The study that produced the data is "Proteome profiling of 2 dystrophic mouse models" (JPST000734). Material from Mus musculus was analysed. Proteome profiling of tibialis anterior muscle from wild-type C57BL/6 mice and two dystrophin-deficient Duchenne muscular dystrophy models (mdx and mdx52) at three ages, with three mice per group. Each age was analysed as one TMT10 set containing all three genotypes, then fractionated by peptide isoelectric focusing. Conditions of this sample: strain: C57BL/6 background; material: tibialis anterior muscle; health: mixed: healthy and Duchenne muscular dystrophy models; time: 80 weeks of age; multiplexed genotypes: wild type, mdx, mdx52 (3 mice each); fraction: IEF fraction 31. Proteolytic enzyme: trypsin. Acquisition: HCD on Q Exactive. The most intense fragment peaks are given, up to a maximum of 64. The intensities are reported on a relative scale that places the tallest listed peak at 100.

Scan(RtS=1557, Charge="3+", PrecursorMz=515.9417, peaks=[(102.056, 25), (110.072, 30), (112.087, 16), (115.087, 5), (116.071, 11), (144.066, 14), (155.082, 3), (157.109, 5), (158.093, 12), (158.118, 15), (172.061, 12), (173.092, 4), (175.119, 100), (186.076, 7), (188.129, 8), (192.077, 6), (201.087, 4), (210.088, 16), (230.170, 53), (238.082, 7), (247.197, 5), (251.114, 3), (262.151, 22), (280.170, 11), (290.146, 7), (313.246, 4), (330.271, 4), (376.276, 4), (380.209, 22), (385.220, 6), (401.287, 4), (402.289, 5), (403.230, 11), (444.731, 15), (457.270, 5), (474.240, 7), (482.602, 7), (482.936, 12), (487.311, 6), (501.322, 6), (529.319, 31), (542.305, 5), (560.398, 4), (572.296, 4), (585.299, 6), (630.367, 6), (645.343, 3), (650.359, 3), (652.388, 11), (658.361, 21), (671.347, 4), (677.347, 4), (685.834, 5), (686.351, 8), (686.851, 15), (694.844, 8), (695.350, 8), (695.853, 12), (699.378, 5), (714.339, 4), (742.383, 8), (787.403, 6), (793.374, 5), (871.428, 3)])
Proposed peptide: [TMT6plex]-AK[Succinyl]EEAERLDR
Est. probability: 90%
PTMs: a TMT 6/10/11-plex tag on the N-terminus and succinylation on K2
Molecular formula: C61[13C]4H109N18[15N]O24
Monoisotopic mass: 1544.7997 Da
Backbone bonds with an ion: 7 of 9
Source protein: Radixin (Rdx, P26043)
Taxon: Mus musculus
Measured neutral mass: 1544.803 Da
Assignments: 102.056 is imm E, 112.087 is imm R-NH3, 157.109 is y(1)-H2O, 158.093 is y(1)-NH3, 173.092 is int(EA-CO), 175.119 is y(1), 201.087 is int(EA), 230.170 is cleaved tag, 280.170 is y(4)^2, 290.146 is y(2), 380.209 is y(6)^2, 385.220 is y(3)-H2O, 403.230 is y(3), 444.731 is y(7)^2, 501.322 is a(2), 529.319 is b(2), 542.305 is y(4)-NH3, 572.296 is b(7)^2, 630.367 is a(3), 658.361 is b(3), 671.347 is y(5)-NH3, 677.347 is b(9)-H2O^2, 686.351 is b(9)^2, 742.383 is y(6)-NH3, 787.403 is b(4), 871.428 is y(7)-NH3